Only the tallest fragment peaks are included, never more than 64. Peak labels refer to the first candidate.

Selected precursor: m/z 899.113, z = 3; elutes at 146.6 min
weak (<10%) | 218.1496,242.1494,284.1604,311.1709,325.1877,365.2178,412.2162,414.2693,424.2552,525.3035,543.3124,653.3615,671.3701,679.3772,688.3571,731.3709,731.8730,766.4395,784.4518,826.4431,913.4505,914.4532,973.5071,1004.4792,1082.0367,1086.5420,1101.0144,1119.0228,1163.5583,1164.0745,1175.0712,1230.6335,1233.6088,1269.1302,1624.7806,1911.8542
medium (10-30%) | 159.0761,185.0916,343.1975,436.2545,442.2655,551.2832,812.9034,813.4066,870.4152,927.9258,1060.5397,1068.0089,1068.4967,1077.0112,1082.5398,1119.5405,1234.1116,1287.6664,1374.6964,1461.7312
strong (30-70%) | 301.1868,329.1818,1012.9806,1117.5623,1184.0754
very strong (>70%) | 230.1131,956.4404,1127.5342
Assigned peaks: y2 218.1496 | y3 365.2178 | y4 436.2545 | y5 551.2832 | y6 679.3772 | y7 826.4431 | y8 973.5071 | y9 1060.5397 | y10 1117.5623 | y12 1287.6664 | y13 1374.6964 | y14 1461.7312 | y14++ 731.3709 | y15++ 812.9034 | y16++ 870.4152 | y17++ 927.9258 | y18 1911.8542 | y18++ 956.4404 | y19++ 1012.9806 | y20++ 1077.0112 | y21++ 1127.5342 | y22++ 1184.0754 | y23++ 1233.6088 | y24++ 1269.1302 | b2 159.0761 | b3 230.1131 | b4 329.1818 | b5 442.2655 | b6 543.3124 | b7 671.3701 | b8 784.4518 | y20-H2O++ 1068.0089 | y20-NH3++ 1068.4967 | y21-NH3++ 1119.0228 | y22-H2O++ 1175.0712 | b4-H2O 311.1709 | b5-H2O 424.2552 | b6-H2O 525.3035 | b7-H2O 653.3615 | b8-H2O 766.4395 | a4 301.1868 | a5 414.2693 | internal QL 242.1494 | internal ITQ-H2O 325.1877 | internal ITQ 343.1975 | y14++ isotope 731.8730 | y15++ isotope 813.4066 | y23++ isotope 1234.1116
Best hit: SAAVITQLGDDYSSGLGSFFKDAFAK (prob. 99%)
Mods: none
Elemental formula: C122H183N29O40
Theoretical neutral mass: 2694.3177 Da
Observed mass: 2694.317 Da
Stretches of unproven order: S1-A2, G15-L16, A25-K26

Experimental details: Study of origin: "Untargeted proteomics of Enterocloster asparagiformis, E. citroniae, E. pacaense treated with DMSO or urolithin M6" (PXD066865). Recorded for this sample: material: cell lysate; treatment: vehicle (DMSO); time: 4 h. Protein digestion was performed with trypsin. The instrument was Orbitrap Fusion.